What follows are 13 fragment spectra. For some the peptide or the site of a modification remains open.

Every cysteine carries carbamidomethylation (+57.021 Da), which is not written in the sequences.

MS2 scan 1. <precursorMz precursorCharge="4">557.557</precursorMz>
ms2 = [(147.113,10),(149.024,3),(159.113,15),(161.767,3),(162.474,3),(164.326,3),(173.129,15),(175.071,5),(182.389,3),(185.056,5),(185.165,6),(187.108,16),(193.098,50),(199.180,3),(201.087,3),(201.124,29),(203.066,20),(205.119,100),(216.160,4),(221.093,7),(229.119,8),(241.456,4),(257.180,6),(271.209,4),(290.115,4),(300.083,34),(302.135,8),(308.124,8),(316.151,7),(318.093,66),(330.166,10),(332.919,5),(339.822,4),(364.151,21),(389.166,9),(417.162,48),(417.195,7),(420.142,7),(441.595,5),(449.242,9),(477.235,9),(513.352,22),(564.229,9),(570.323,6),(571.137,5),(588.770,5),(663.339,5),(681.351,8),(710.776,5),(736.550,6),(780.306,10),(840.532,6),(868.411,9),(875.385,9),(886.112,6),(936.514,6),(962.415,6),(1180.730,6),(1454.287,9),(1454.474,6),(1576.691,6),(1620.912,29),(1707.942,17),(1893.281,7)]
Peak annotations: y1 147.113; a2 193.098; b2 221.093; y4++ 257.180; b3-H2O 290.115; b3 308.124; y4 513.352; y7 840.532; y15 1620.912; y16 1707.942
Possible peptides:
1) GYSLVSGGTDTHLVLVDLRPK: 0.90
PTMs: none
Calculated mass: 2226.2008 Da
Share of listed intensity explained: 20%

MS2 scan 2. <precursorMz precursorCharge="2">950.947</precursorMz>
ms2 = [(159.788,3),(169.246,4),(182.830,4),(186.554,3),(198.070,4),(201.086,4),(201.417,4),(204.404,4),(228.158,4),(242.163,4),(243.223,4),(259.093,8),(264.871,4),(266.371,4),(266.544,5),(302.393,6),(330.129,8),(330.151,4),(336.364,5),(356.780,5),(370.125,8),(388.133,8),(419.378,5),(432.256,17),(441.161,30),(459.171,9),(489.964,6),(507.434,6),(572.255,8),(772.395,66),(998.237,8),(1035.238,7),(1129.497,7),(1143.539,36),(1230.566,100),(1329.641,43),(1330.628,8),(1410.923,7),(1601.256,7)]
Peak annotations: internal EA 201.086; b2 259.093; internal EEA 330.129; b3-H2O 370.125; b3 388.133; y4 432.256; b4-H2O 441.161; b4 459.171; b5 572.255; y7 772.395; b11 1129.497; y11 1143.539; y12 1230.566; y13 1329.641
Possible peptides:
1) EEEALVSGDAQPQDLGSR: 0.90
PTMs: none
Calculated mass: 1899.8810 Da
Share of listed intensity explained: 74%

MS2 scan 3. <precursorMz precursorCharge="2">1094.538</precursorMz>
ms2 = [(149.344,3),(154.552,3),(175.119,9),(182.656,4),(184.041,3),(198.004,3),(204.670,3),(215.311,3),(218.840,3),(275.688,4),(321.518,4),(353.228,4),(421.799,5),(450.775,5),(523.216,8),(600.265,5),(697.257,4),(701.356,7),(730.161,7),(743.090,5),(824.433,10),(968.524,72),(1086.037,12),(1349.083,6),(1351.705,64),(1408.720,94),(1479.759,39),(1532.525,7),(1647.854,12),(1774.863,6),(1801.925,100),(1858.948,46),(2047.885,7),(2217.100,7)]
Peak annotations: y1 175.119; b6-H2O 523.216; y5 701.356; y16++ 824.433; y8 968.524; p-NH3++ 1086.037; y12 1351.705; y13 1408.720; y14 1479.759; y16 1647.854; y18 1801.925; y19 1858.948
Possible peptides:
1) EEAGPGPAAGPGTQPGLYSYIR: 0.90
PTMs: none
Calculated mass: 2187.0596 Da
Share of listed intensity explained: 82%

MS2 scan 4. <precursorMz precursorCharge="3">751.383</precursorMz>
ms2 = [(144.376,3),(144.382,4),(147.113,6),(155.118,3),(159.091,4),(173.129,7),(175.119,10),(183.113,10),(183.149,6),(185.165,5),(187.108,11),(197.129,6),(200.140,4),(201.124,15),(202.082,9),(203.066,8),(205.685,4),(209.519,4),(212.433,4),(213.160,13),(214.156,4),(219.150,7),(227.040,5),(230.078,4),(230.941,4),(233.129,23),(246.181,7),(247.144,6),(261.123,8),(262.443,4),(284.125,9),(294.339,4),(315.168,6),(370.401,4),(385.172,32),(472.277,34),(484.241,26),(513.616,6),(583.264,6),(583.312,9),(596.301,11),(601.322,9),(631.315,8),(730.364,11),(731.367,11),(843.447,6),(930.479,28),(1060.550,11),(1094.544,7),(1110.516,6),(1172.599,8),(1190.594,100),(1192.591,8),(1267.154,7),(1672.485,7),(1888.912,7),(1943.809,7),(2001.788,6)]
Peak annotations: y1 147.113; internal VT-CO 173.129; internal VT-H2O 183.113; internal SV 187.108; internal VT 201.124; internal SN 202.082; b2 203.066; internal VF-CO 219.150; internal PY-CO 233.129; y2 246.181; internal VF 247.144; internal PY 261.123; b3-H2O 284.125; internal SNL 315.168; b4-H2O 385.172; y4 472.277; b5-H2O 484.241; y5-H2O 583.312; y5 601.322; b6-H2O 631.315; y6 730.364; y7 843.447; y8 930.479; y19-NH3++ 1060.550; y10 1190.594
Possible peptides:
1) DSVTVFVSNLPYSIEEPEVK: 0.90
PTMs: none
Calculated mass: 2251.1260 Da
Share of listed intensity explained: 68%

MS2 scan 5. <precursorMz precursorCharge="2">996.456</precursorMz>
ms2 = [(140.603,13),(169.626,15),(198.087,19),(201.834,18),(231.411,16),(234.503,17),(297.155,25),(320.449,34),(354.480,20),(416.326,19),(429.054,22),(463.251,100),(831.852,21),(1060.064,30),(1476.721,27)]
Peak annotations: b3-H2O 198.087; b4-H2O 297.155; y5 463.251
Possible peptides:
1) GGTVADLDEQDEEAVTTGGK: 0.60

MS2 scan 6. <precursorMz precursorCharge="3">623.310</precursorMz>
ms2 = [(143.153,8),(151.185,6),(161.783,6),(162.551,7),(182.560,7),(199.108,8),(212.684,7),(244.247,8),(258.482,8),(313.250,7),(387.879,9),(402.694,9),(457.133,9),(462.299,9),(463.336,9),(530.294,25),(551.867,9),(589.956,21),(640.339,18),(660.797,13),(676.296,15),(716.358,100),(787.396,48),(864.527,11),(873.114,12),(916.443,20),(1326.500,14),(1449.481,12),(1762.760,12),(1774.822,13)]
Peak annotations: internal PT 199.108; y6 530.294; b7 640.339; y8 716.358; y9 787.396; y10 916.443
Possible peptides:
1) AGKPAQSPSQEAGEAGGPTK: 0.90
PTMs: none
Calculated mass: 1866.9072 Da
Share of listed intensity explained: 48%

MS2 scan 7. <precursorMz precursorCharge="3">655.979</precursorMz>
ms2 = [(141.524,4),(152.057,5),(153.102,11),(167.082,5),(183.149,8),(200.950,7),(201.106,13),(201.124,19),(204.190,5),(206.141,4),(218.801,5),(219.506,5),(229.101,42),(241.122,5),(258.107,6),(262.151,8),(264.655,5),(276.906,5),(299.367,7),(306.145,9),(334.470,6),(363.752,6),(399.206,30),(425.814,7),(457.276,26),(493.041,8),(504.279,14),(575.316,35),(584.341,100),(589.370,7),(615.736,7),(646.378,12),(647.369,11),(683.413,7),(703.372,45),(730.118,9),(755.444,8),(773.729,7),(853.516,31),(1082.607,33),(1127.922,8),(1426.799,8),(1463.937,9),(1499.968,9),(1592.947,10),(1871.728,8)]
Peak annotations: a2 201.106; b2 229.101; y2 262.151; y4 504.279; y5 575.316; y6 703.372
Possible peptides:
1) PMYQETSEPSLQALESR: 0.90
PTMs: none
Calculated mass: 1964.9150 Da
Share of listed intensity explained: 24%

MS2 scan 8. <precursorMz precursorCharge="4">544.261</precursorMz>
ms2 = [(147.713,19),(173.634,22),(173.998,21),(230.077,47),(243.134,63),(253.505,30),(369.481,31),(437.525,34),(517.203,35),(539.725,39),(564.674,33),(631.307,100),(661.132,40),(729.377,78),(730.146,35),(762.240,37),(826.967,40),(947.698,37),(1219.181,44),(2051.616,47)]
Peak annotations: b2 243.134; y10++ 631.307
Possible peptides:
1) LEQEREQDIKDHDMM(+15.99)LK: 0.45
2) LEQEREQDIKDHDM(+15.99)MLK: 0.15

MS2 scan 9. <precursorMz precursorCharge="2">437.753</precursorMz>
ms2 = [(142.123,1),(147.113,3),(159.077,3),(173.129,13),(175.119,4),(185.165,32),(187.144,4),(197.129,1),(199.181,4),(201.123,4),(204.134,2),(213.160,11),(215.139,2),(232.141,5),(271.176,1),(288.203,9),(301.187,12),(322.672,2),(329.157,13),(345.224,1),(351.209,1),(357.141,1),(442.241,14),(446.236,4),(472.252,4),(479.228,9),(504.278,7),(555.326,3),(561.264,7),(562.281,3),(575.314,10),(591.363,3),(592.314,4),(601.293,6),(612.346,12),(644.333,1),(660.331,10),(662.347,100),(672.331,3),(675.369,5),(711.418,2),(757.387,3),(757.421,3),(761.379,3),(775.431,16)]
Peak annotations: internal SA 159.077; internal LS-CO 173.129; y1 175.119; a2 185.165; internal LS 201.123; b2 213.160; y2-NH3 271.176; y2 288.203; y6-H2O++ 322.672; y4 504.278; y5 575.314; y6-H2O 644.333; y6 662.347; y7-H2O 757.421; y7 775.431
Possible peptides:
1) VLSASELR: 0.99
PTMs: none
Calculated mass: 873.4920 Da
Share of listed intensity explained: 60%

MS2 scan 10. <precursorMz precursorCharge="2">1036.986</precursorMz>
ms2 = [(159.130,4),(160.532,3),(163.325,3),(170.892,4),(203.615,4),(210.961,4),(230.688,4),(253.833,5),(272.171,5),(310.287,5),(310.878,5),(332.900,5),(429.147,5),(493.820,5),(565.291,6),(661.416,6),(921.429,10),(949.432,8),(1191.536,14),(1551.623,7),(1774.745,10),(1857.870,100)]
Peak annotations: y2 272.171; y8 949.432; y10 1191.536; y17 1857.870
Possible peptides:
1) SQPGGQEVVNQGQDTEFPR: 0.60

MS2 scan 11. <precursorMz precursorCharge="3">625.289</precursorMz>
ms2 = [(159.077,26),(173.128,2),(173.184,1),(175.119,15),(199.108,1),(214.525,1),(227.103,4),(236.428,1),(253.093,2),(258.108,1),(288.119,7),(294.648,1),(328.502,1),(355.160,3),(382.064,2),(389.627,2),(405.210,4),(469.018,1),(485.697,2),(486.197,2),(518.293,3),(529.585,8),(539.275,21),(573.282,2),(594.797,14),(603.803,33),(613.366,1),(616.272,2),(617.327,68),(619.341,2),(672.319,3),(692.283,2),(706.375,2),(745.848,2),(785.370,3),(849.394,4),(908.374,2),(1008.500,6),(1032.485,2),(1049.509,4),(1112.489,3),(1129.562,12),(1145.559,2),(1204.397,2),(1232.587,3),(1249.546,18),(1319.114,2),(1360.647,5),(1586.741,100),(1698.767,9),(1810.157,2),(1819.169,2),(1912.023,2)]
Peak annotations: b2 159.077; y1 175.119; internal EP-CO 199.108; internal EP 227.103; internal EQ 258.108; b3 288.119; internal PEQ 355.160; y3 405.210; y4 518.293; y14+++ 529.585; y10++ 573.282; y5 619.341; y12-NH3++ 672.319; y6 706.375; y15-H2O++ 849.394; y9 1008.500; y10 1145.559; y11 1232.587; y12 1360.647; y14 1586.741; y15-NH3 1698.767
Possible peptides:
1) SAEPEQSHSNTSTLTER: 0.99
PTMs: none
Calculated mass: 1872.8450 Da
Share of listed intensity explained: 49%

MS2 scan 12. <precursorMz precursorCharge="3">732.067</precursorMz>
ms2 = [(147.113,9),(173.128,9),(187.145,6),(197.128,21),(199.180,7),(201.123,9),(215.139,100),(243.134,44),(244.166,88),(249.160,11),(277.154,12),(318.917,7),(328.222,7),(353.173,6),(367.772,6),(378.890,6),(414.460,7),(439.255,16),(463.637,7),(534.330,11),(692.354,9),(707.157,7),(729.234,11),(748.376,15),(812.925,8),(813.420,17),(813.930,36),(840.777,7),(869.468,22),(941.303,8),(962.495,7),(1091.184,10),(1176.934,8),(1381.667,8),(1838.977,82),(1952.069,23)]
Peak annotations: y1 147.113; a2 215.139; b2 243.134; y2 244.166; a3 328.222; b4-H2O 439.255; y13++ 692.354; y15++ 812.925; y16++ 869.468; y9 962.495; y17 1838.977; y18 1952.069
Possible peptides:
1) EILTLLQGVHQGTGFQDIPK: 0.90
PTMs: none
Calculated mass: 2193.1794 Da
Share of listed intensity explained: 62%

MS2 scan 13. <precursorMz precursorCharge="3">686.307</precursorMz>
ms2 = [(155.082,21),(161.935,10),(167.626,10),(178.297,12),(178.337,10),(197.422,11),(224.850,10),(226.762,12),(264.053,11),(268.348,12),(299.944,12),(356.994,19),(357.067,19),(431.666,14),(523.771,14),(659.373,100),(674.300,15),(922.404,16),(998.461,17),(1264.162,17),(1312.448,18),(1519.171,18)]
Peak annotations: b2 155.082; y7 659.373
Possible peptides:
1) GPEASTQDSHGDTDPGLTGSK: 0.60

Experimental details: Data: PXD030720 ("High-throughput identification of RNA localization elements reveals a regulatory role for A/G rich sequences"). Source species: Mus musculus. The study identifies RNA sequence elements in mouse 3′ UTRs that direct transcripts to neurites, using a massively parallel reporter assay in neuronal cell lines. Proteins binding the identified localization elements were found by pull-down with desthiobiotinylated RNA probes from lysates of differentiated CAD or N2a cells, followed by LC-MS/MS. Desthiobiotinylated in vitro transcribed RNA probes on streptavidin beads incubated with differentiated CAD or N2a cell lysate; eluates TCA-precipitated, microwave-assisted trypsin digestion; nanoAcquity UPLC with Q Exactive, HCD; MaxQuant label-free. Enzyme: trypsin. Instrument for these spectra: Q Exactive HF. The software merged each recognised isotope cluster into one peak at charge 1.